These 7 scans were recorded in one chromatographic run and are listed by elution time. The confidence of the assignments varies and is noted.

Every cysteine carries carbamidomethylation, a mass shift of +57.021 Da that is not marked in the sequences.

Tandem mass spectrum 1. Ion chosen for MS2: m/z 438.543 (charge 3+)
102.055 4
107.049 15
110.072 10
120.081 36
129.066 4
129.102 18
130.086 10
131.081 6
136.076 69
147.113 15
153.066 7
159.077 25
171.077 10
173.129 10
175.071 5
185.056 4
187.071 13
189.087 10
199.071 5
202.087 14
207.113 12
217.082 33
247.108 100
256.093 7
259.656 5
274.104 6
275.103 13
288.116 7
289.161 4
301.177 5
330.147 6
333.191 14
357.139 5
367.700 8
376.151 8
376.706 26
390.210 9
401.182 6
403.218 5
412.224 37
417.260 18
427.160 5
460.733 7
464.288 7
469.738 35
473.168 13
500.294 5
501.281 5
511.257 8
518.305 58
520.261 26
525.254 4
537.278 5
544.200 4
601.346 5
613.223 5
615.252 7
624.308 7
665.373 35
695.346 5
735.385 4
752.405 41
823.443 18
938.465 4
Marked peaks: 247.108 int(YT(-h2o)); 136.076 imm. Y; 518.305 y4; 752.405 y6; 412.224 y7 2+; 120.081 imm. F; 469.738 y8 2+; 665.373 y5; 376.706 y6 2+; 159.077 int(AS); 823.443 y7; 417.260 y3; 129.102 y1-H2O; 147.113 y1; 333.191 y5 2+; 275.103 b2-H2O; 187.071 int(DA); 473.168 b4-H2O; 130.086 y1-NH3; 171.077 int(T(-h2o)D-CO); 367.700 y6-H2O 2+; 376.151 b3; 511.257 y9 2+; 460.733 y8-H2O 2+; 256.093 int(DAS-H2O); 274.104 int(DAS); 131.081 int(AS-CO); 259.656 y4 2+; 501.281 y4-NH3; 500.294 y4-H2O; 403.218 y7-H2O 2+; 357.139 int(T(-h2o)DAS); 199.071 int(T(-h2o)D); 544.200 b5-H2O; 938.465 y8; 735.385 y6-NH3; 102.055 a1
Proposed peptide: EYT(-h2o)DASFTNRK
ID confidence: 45%
Alternatives: E(-h2o)YTDASFTNRK, 25%; EYTD(-h2o)ASFTNRK, 15%

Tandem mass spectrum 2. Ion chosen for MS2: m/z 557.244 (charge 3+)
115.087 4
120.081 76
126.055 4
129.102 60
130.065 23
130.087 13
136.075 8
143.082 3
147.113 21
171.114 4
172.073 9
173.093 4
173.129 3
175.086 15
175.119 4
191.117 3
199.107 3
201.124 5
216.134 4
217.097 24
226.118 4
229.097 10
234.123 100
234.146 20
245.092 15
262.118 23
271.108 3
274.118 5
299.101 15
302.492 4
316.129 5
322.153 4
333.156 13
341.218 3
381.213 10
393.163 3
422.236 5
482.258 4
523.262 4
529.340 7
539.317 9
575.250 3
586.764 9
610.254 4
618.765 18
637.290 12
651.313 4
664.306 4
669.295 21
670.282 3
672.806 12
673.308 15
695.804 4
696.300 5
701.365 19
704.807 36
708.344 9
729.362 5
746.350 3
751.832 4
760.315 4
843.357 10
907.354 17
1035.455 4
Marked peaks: 234.123 a2; 120.081 imm. F; 129.102 y1-H2O; 704.807 y12 2+; 262.118 b2; 669.295 y11 2+; 147.113 y1; 234.146 y2; 618.765 y10 2+; 907.354 y7; 245.092 b2-NH3; 673.308 y12-CH4SO 2+ iso1; 130.087 y1-NH3; 333.156 b3; 637.290 y11-CH4SO 2+; 672.806 y12-CH4SO 2+; 843.357 y7-CH4SO; 381.213 y3; 586.764 y10-CH4SO 2+; 316.129 b3-NH3; 696.300 y12-NH3 2+; 173.093 int(AT); 482.258 y4; 760.315 y6; 695.804 y12-H2O 2+; 1035.455 y8; 610.254 y10-NH3 2+; 216.134 y2-H2O; 746.350 b7-NH3; 575.250 y9 2+
Proposed peptide: NFATSNKM(ox)DM(diox)TFSK
ID confidence: 90%

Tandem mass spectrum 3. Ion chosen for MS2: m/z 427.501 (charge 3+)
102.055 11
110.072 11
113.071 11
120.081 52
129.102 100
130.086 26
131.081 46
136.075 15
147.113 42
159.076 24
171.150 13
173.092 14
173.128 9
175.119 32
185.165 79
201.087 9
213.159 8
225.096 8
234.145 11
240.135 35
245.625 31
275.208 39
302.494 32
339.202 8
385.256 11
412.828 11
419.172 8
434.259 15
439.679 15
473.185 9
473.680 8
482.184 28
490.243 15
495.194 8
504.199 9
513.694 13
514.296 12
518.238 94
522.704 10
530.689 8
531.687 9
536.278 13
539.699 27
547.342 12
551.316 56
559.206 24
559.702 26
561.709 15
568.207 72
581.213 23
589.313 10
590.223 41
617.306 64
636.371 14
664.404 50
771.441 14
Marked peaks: 131.081 a2; 590.223 y9 2+; 175.119 y1; 159.076 b2; 581.213 y9-H2O 2+; 136.075 imm. Y; 561.709 y8 2+; 504.199 y7 2+; 495.194 y7-H2O 2+
Proposed peptide: TGDEITYQCR, carrying a calcium ion in place of two protons (+37.947 Da) at an undetermined site
ID confidence: 30%

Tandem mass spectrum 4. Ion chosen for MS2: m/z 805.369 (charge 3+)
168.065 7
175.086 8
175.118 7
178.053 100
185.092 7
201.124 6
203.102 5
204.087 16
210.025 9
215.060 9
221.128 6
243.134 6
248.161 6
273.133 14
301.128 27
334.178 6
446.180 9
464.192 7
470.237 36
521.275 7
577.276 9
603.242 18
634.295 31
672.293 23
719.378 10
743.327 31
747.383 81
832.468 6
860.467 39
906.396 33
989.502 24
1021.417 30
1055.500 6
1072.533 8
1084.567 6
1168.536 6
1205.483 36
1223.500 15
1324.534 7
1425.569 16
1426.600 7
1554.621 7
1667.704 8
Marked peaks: 747.383 b6; 860.467 b7; 470.237 y4; 1205.483 y10-H2O; 906.396 y8; 634.295 b5; 743.327 y7; 1021.417 y9; 301.128 b2; 989.502 b8; 672.293 y6; 603.242 y10-H2O 2+; 1425.569 y12; 1223.500 y10; 273.133 a2; 446.180 b3-H2O; 577.276 b4; 1667.704 y14; 1072.533 b9-H2O; 1554.621 y13; 185.092 int(TT-H2O); 464.192 b3; 1324.534 y11; 832.468 a7; 243.134 int(IE); 203.102 int(TT)
Proposed peptide: HYYIGIIETTW(ox)DYASDHGEK
ID confidence: 90%

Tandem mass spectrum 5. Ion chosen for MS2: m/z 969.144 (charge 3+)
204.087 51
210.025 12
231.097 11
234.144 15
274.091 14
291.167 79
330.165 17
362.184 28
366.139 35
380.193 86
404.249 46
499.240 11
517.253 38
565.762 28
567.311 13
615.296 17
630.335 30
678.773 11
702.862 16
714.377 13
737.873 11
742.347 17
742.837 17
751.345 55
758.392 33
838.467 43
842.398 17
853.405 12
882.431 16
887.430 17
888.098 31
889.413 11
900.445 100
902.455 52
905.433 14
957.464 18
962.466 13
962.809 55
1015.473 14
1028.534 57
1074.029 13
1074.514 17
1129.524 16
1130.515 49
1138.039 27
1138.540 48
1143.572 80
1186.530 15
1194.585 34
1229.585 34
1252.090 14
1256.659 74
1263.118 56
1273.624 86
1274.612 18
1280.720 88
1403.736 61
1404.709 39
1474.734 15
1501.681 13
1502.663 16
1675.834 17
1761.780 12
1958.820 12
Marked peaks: 900.445 y8; 380.193 b3; 1143.572 y10; 291.167 y3; 1256.659 y11; 1403.736 y12; 1028.534 y9; 1263.118 y22 2+; 751.345 b13 2+; 962.809 prec-H2O 3+; 1130.515 b9; 1138.540 y20 2+ iso1; 404.249 y4; 517.253 b4; 1229.585 b10; 1194.585 y21 2+; 758.392 b6; 888.098 y23 3+; 630.335 b5; 362.184 b3-H2O; 565.762 b9 2+; 1138.039 y20 2+; 887.430 b7; 1675.834 y15; 742.347 b13-H2O 2+; 615.296 b10 2+; 742.837 b13-NH3 2+; 882.431 y8-H2O; 1129.524 y20-NH3 2+; 1474.734 y13; 234.144 y2; 1501.681 b13; 567.311 y5; 714.377 y6; 1074.029 y19 2+; 737.873 y13 2+; 499.240 b4-H2O
Proposed peptide: ELHHLQEQ(deam)NVSNAFLDKGEFYIGSK with an M+1 precursor
ID confidence: 90%

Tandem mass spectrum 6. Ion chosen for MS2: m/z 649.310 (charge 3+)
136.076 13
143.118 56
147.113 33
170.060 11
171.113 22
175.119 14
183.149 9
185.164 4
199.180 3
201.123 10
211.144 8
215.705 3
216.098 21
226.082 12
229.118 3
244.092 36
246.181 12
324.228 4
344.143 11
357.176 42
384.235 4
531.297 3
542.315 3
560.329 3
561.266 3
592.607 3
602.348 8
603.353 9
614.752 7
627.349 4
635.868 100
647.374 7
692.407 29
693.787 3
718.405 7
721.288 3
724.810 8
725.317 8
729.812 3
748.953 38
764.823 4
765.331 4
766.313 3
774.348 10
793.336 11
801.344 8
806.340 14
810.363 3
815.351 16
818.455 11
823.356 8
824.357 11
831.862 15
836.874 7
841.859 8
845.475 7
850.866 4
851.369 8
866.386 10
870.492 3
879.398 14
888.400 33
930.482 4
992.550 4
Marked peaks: 143.118 a2; 888.400 y17 2+; 147.113 y1; 171.113 b2; 831.862 y16 2+; 879.398 y17-H2O 2+; 246.181 y2; 774.348 y15 2+; 201.123 y4-NH3 2+; 725.317 y14 2+ iso1; 724.810 y14 2+; 823.356 y16-NH3 2+; 718.405 y8; 647.374 y7; 765.331 y15-H2O 2+; 930.482 y10-H2O; 627.349 b6-H2O; 592.607 y17 3+; 560.329 y6
Proposed peptide: AVLDVFEEGTEASAATAVK + a potassium ion in place of a proton (+37.956 Da) (site open)
ID confidence: 90%

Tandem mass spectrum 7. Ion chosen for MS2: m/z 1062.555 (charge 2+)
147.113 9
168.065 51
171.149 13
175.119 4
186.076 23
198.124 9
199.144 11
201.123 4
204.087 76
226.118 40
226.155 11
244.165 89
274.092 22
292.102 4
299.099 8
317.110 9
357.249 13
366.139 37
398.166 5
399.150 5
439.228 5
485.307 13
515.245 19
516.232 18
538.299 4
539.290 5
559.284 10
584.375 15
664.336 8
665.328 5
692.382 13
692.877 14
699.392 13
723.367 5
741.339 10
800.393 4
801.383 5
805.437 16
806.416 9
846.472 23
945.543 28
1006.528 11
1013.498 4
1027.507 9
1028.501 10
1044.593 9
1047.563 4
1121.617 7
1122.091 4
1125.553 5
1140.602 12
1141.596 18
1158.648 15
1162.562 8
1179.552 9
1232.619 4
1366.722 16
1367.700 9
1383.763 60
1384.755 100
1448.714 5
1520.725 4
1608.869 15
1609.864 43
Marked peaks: 1384.755 y12 iso1; 244.165 y2; 1383.763 y12; 1609.864 y14; 226.118 int(PQ); 945.543 y8; 846.472 y7; 515.245 b5; 805.437 y14 2+; 1366.722 y12-NH3; 584.375 y5; 1158.648 y10; 692.382 y12 2+; 171.149 a2; 357.249 y3; 485.307 y4; 199.144 b2; 226.155 y2-H2O; 741.339 b7; 147.113 y1; 317.110 int(N(deam)NS); 198.124 int(PQ-CO); 1179.552 b11; 299.099 int(N(deam)NS-H2O); 439.228 int(PQNV); 665.328 int(PQ(deam)PQNV); 538.299 int(PQNVV)
Proposed peptide: VVN(deam)NSPQ(deam)PQNVVFDVQIPK
ID confidence: 50%
Alternatives: VVNN(deam)SPQ(deam)PQNVVFDVQIPK, 45%

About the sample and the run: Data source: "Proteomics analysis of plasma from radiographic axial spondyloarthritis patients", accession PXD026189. The biological source of the sample is Homo sapiens. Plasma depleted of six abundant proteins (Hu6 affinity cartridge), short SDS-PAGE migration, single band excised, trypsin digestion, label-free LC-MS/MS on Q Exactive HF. The sample: material: depleted plasma; time: baseline; treatment: none (pre-treatment); clinical group: axial spondyloarthritis, responder. Proteolytic enzyme: trypsin. Spectrometer: Q Exactive HF.